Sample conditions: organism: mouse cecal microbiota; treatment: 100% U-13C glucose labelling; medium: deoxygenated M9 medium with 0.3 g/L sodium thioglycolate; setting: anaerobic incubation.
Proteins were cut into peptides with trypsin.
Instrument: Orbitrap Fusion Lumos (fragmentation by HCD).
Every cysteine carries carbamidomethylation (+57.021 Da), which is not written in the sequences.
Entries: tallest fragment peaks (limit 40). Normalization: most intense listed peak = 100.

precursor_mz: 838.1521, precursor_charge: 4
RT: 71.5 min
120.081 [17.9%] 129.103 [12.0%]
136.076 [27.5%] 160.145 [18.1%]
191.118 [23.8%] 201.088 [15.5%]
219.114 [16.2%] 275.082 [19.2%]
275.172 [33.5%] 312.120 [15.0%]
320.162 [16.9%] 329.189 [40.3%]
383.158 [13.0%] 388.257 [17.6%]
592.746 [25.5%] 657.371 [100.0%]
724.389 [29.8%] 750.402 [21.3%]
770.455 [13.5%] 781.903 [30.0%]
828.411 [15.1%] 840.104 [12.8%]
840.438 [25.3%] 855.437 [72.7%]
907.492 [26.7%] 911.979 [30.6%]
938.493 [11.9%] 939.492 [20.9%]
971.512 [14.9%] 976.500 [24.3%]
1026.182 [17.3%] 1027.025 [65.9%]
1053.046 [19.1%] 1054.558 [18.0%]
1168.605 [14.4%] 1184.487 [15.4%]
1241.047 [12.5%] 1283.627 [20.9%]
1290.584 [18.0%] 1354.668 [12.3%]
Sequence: CNFNYNKNEITELFN(deam)GRDSYVIPNTGLR [highly likely]
PTMs: deamidation on N15 | Formula: C146H221N41O48S | Theoretical neutral mass: 3348.5833 Da | Backbone bonds with an ion: 11 of 27 | Residues whose order the peaks leave open: C1-N2, F3-E9, G16-Y20, P23-R28
Explained peaks:
Imm-F	120.081
Imm-Y	136.076
b2	275.082
y6²⁺	329.189
b9²⁺	592.746
y6	657.371
y13²⁺	724.389
y7	770.455
y14²⁺	781.903
y15²⁺	855.437
y16²⁺	911.979
y17²⁺	976.500
y18²⁺	1027.025
b9	1184.487
b20²⁺	1241.047
b21²⁺	1290.584